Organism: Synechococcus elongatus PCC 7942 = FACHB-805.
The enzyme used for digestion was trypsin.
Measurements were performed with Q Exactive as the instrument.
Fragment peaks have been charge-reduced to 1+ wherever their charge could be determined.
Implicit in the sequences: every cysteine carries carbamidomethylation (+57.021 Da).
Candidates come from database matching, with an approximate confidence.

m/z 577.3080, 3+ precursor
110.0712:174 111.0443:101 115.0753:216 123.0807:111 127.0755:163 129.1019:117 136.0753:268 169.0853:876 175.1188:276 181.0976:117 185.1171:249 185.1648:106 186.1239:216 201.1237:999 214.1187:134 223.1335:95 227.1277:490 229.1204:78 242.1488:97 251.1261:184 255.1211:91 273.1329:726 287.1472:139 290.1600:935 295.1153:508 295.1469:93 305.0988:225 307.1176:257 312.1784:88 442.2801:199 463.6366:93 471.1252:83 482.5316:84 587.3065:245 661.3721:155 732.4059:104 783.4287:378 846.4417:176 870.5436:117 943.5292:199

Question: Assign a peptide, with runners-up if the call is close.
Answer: YRDLLANTPVQFHR
Confidence: almost certain

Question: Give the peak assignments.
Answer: y1 at 175.12; y2 at 312.18; y4 at 587.31; y6 at 783.43; b5 at 661.37; b6 at 732.41; b7 at 846.44; imm(H) at 110.07; imm(Y) at 136.08

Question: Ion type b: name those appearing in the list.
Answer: b5, b6 and b7.